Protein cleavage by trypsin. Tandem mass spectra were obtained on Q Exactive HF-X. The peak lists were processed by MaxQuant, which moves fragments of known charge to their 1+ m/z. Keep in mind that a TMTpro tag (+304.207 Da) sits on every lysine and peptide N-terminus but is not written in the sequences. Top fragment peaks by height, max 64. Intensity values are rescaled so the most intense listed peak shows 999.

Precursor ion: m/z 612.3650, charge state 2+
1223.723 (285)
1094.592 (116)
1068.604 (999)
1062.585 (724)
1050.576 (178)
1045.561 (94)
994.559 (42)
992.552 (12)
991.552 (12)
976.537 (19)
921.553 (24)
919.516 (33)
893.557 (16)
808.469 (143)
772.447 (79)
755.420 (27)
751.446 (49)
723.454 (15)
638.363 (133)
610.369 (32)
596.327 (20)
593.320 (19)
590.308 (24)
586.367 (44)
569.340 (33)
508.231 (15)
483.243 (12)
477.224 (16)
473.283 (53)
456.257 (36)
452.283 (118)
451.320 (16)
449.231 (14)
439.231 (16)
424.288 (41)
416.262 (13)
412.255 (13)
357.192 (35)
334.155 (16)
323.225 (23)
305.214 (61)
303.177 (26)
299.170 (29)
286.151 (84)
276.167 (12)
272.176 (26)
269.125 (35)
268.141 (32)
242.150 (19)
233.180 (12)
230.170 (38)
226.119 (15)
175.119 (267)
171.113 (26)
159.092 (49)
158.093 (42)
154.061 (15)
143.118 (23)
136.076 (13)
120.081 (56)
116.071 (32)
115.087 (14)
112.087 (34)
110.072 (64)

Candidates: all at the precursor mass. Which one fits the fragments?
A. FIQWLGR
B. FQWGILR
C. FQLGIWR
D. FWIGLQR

FWIGLQR (D).

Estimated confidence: 99%
Assigned peaks:
  112.087 R-NH3 immonium
  120.081 F immonium
  158.093 y1-NH3
  159.092 W immonium
  175.119 y1
  286.151 y2-NH3
  299.170 internal-GLQ
  303.177 y2
  305.214 whole tag
  357.192 internal-WIG
  412.255 internal-IGLQ
  416.262 y3
  424.288 a1
  452.283 b1
  456.257 y4-NH3
  473.283 y4
  569.340 y5-NH3
  586.367 y5
  610.369 a2
  638.363 b2
  723.454 a3
  751.446 b3
  755.420 y6-NH3
  772.447 y6
  808.469 b4
  893.557 a5
  921.553 b5
  1223.723 parent